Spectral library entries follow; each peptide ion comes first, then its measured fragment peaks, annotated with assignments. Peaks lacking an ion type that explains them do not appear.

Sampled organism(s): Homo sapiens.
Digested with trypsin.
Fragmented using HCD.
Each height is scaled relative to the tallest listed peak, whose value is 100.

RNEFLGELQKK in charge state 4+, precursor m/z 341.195
	120.081/100 "immonium F"
	129.103/19 "y1-H2O"
	130.087/3 "y1-NH3"
	143.119/2 "internal LG-CO"
	147.113/8 "y1"
	159.077/12 "internal GE-CO"
	171.113/7 "internal LG"
	187.071/10 "internal GE"
	242.150/11 "internal LQ"
	253.142/2 "b2-H2O"
	254.125/10 "b2-NH3"
	257.160/2 "internal QK"
	257.198/2 "y2-H2O"
	258.680/3 "y4²⁺"
	271.152/37 "b2"
	275.208/10 "y2"
	300.156/7 "internal LGE"
	314.195/8 "y5-H2O²⁺"
	351.712/21 "y6²⁺"
	372.200/38 "a3"
	382.185/6 "b3-H2O"
	383.168/9 "b3-NH3"
	385.257/5 "y3-H2O"
	386.242/8 "y3-NH3"
	400.195/76 "b3"
	403.267/5 "y3"
	408.255/11 "y7²⁺"
	428.218/2 "internal GELQ"
	516.352/24 "y4"
	519.268/5 "a4"
	530.240/6 "b4-NH3"
	547.264/20 "b4"
	645.398/6 "y5"
	685.396/3 "y6-NH3"
	702.417/30 "y6"
ID confidence: 0.99

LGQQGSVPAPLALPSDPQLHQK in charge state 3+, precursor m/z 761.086
	110.073/3 "immonium H"
	169.099/6 "internal PA"
	169.136/4 "internal VP-CO"
	171.115/3 "b2"
	183.152/8 "internal PL-CO"
	186.089/5 "internal GQ"
	197.130/3 "internal VP"
	211.147/9 "internal PL"
	226.122/4 "internal PQ"
	282.184/20 "internal APL"
	299.176/7 "b3"
	300.123/8 "internal PSD"
	375.721/4 "y6²⁺"
	379.238/8 "internal PAPL"
	395.269/6 "internal PLAL"
	412.236/10 "y3"
	427.234/5 "b4"
	450.276/10 "internal PAPLA"
	516.277/2 "y9-H2O²⁺"
	525.278/23 "y9²⁺"
	563.364/13 "internal PAPLAL"
	652.348/11 "b7-H2O"
	653.337/7 "b7-NH3"
	670.360/10 "b7"
	722.411/12 "y13²⁺"
	750.433/49 "y6"
	806.456/17 "y15²⁺"
	820.444/6 "b9-H2O"
	821.436/7 "b9-NH3"
	838.447/24 "b9"
	855.983/3 "y16²⁺"
	865.467/5 "y7"
	952.500/6 "y8"
	1031.540/5 "y9-H2O"
	1049.549/100 "y9"
	1102.602/4 "b12-NH3"
	1119.631/9 "b12"
	1162.639/13 "y10"
	1233.678/12 "y11"
	1443.804/4 "y13"
ID confidence: 0.99

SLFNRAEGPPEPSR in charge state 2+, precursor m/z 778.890
	120.081/11 "immonium F"
	158.092/4 "y1-NH3"
	173.128/18 "a2"
	175.119/38 "y1"
	185.091/8 "internal PS"
	201.123/12 "b2"
	245.124/4 "y2-NH3"
	341.193/9 "y3-H2O"
	342.176/29 "y3-NH3"
	359.203/100 "y3"
	401.194/4 "b7-NH3²⁺"
	548.277/4 "y10²⁺"
	585.301/4 "y5"
	596.783/4 "y11-NH3²⁺"
	618.333/12 "b5"
	665.327/3 "y6-NH3"
	678.837/4 "y12²⁺"
	682.350/25 "y6"
	689.366/10 "b6"
	739.370/95 "y7"
	769.890/26 "prec-H2O²⁺"
	770.384/40 "prec-NH3²⁺"
	790.414/19 "a7"
	818.414/62 "b7"
	868.419/21 "y8"
	875.433/21 "b8"
	939.450/29 "y9"
	1078.526/7 "y10-NH3"
	1170.581/31 "a11"
	1192.569/3 "y11-NH3"
	1198.580/76 "b11"
	1339.636/3 "y12-NH3"
	1364.646/3 "b13-H2O"
ID confidence: 0.99